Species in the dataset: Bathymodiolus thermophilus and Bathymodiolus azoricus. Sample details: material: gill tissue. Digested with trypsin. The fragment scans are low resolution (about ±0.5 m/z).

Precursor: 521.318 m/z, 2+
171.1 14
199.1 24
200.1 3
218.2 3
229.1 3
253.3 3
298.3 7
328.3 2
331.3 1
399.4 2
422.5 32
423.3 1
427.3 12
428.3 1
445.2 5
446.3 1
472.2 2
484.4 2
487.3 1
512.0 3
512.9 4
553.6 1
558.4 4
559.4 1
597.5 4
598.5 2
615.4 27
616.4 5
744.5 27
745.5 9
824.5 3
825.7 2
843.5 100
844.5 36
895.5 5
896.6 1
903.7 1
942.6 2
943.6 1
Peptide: VVVEGLNIAK
ID confidence: 98%
Alternative assignments: none
Modified residues: none | Calculated monoisotopic mass: 1040.6230 Da | Observed mass: 1040.621 Da
Ion assignments: a2 (171.1); b2 (199.1); y2 (218.2); b3 (298.3); a4 (399.4); y8++ (422.5); b4 (427.3); y4 (445.2); y4 isotope (446.3); b5 (484.4); y5 (558.4); y5 isotope (559.4); y6 (615.4); y6 isotope (616.4); y7 (744.5); y7 isotope (745.5); b8 (824.5); b8 isotope (825.7); y8 (843.5); y8 isotope (844.5); b9 (895.5); b9 isotope (896.6)